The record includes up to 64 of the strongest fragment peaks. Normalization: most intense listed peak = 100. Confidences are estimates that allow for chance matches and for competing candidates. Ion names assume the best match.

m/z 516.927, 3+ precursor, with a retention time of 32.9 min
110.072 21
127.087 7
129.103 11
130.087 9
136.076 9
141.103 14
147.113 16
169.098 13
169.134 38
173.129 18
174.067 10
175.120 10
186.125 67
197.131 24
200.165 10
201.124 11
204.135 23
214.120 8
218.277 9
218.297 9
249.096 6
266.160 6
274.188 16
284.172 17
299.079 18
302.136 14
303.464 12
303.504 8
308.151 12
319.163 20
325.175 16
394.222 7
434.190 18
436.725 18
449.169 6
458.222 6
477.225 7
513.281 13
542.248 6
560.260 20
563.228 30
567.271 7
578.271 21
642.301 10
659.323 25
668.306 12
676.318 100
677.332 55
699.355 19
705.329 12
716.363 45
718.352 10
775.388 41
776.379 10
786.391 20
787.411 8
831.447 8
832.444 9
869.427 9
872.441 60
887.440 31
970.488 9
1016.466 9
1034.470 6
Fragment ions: y1 +K = 147.113; y2 +G = 204.135; y3 +D = 319.163; y4 +D = 434.190; y5 +E = 563.228; y6 +L = 676.318; y7 +V = 775.388; y8 +P = 872.441; y8^2 = 436.725; b4 = 477.225; b5 +T = 578.271; y1-H2O = 129.103; y1-NH3 = 130.087; y2-H2O = 186.125; y3-NH3 = 302.136; b5-H2O = 560.260; b6-H2O = 659.323; int. VP-CO = 169.134; int. TV-CO = 173.129; int. VP = 197.131; int. TV = 201.124; imm(H) = 110.072
Candidate: NPQHTVPVLEDDGK (0.99)
Mods: none; Chemical formula: C66H105N19O24; Theoretical neutral mass: 1547.7580 Da; Intensity explained: 53%; Backbone bonds with an ion: 10 of 13; Neutral mass: 1547.759 Da; Order taken from the database: N1-H4

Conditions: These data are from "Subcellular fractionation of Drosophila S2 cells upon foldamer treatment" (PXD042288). Sample: Drosophila melanogaster. The proteins underwent trypsin digestion. The spectra come from Q Exactive HF, and fragmentation was by HCD.